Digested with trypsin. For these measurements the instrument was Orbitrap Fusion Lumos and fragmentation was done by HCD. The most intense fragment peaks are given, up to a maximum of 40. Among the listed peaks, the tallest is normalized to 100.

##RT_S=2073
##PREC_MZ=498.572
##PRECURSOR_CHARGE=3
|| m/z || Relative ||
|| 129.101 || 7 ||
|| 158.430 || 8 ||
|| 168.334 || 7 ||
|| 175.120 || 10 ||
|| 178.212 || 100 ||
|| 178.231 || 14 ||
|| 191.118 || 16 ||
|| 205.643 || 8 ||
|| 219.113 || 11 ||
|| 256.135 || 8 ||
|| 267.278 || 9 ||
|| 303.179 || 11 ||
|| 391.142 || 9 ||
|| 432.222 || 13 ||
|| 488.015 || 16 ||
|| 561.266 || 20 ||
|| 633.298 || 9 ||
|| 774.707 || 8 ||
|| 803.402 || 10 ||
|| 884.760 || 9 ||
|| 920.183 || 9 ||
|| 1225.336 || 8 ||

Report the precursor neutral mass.
Taking the proton mass 1.00728 off the m/z and then multiplying by 3 gives 1492.694 Da.

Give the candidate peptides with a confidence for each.
FAGTGEQK[GG]EEQR
Confidence: 99%

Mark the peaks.
y1 175.12 | a2 191.12 | b2 219.11 | y2 303.18 | y3 432.22 | y4 561.27 | y5 803.40

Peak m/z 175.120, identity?
Ion y1 is the peak at m/z 175.120: the last residue (R), charge 1+.

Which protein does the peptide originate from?
Deoxyribonuclease TATDN3 (TATDN3, Q17R31), residues 116 to 127.

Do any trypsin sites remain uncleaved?
The peptide contains none.